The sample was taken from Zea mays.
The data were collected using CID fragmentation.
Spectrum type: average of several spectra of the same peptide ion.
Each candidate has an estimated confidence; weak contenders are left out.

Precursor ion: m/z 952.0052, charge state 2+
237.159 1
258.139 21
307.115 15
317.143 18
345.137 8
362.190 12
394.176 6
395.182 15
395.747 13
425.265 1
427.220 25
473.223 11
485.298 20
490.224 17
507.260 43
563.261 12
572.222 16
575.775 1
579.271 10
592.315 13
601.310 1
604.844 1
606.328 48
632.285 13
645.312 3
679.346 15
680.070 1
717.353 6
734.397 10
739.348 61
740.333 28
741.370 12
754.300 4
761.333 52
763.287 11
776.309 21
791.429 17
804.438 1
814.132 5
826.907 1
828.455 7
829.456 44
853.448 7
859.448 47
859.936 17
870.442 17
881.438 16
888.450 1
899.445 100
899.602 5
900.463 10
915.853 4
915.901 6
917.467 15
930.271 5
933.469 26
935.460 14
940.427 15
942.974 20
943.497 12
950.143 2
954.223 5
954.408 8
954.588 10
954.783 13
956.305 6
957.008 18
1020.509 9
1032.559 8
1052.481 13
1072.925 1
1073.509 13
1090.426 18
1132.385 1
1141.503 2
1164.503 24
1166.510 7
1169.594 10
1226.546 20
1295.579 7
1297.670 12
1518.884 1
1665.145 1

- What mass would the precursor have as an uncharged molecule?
  Subtract 1.00728 from the m/z and multiply the result by 2: 1901.996 Da.

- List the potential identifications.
  ANHAIVQHVEILSESQK
How sure: 99%

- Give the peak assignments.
  y2-17 (258.139); internal-ESQ (345.137); y3 (362.190); b4 (394.176); b8-18(2+) (427.220); y4-18 (473.223); b5-17 (490.224); b5 (507.260); b6 (606.328); b7-17 (717.353); b7 (734.397); y7 (804.438); b8-18 (853.448); y15(2+) (859.448); y15(2+) 13C (859.936); b16-17(2+) (870.442); y8 (933.469); precursor-18(2+) (942.974); precursor-17(2+) (943.497); y9 (1032.559); y10 (1169.594); y11 (1297.670)